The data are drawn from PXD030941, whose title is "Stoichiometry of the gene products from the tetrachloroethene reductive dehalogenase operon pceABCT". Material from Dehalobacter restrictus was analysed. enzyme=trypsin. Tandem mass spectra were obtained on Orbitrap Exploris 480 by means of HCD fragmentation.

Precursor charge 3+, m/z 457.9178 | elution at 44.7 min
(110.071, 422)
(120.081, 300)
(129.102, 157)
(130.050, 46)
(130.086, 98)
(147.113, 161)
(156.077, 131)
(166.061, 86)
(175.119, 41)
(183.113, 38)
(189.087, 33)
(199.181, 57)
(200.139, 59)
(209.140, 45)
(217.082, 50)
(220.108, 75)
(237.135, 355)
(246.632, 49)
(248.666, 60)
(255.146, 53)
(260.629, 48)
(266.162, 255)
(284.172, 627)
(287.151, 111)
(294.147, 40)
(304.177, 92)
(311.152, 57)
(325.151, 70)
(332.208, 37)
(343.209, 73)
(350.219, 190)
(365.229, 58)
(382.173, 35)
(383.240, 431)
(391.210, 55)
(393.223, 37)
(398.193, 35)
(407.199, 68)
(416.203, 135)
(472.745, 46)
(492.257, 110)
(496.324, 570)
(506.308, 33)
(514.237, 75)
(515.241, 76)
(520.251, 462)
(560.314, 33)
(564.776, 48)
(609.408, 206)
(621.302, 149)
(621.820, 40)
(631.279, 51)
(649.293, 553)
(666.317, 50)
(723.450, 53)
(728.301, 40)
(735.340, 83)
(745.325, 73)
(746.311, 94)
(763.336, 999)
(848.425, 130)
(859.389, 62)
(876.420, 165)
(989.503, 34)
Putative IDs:
1) FRSEENLLVHK	99%
Modifications: none | Elemental formula: C61H98N18O18 | Error: +0.7 ppm | Measured neutral mass: 1370.732 Da
Labelled peaks:
147.113,y1
284.172,y2
383.240,y3
496.324,y4
248.666,y4++
609.408,y5
723.450,y6
304.177,b2
391.210,b3
520.251,b4
260.629,b4++
649.293,b5
325.151,b5++
763.336,b6
382.173,b6++
876.420,b7
989.503,b8
129.102,y1-H2O
130.086,y1-NH3
266.162,y2-H2O
365.229,y3-H2O
287.151,b2-NH3
631.279,b5-H2O
745.325,b6-H2O
746.311,b6-NH3
859.389,b7-NH3
492.257,a4
621.302,a5
735.340,a6
848.425,a7
189.087,int SE-CO
209.140,int VH-CO
217.082,int SE
237.135,int VH
350.219,int LVH
110.071,H immonium
120.081,F immonium